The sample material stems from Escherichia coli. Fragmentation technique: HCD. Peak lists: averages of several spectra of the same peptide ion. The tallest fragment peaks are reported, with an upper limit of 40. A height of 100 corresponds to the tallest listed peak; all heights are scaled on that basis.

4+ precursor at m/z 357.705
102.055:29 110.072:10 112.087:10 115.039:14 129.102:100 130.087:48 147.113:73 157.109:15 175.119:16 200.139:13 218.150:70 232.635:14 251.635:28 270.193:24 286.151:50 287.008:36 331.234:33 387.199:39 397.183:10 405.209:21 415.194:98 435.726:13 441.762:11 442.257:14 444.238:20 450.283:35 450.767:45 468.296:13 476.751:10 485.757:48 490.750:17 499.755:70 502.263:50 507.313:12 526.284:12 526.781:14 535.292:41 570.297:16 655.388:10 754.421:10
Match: REEIERGQVLAK
How sure: near certain
Monoisotopic mass: 1426.7892 Da
Matched intensity: 62%
Backbone bonds with an ion: 8 of 11
Residues the ladder does not order: R1-E2, E5-G7
Annotation:
m/z 102.055: Imm-E
m/z 112.087: Imm-R-NH3
m/z 129.102: y1-H2O
m/z 130.087: y1-NH3
m/z 147.113: y1
m/z 200.139: y2-H2O
m/z 218.150: y2
m/z 286.151: b2
m/z 331.234: y3
m/z 387.199: a3
m/z 397.183: b3-H2O
m/z 415.194: b3
m/z 435.726: b7^2
m/z 441.762: y8-H2O^2
m/z 442.257: y8-NH3^2
m/z 450.767: y8^2
m/z 490.750: b8-H2O^2
m/z 499.755: b8^2
m/z 507.313: y9^2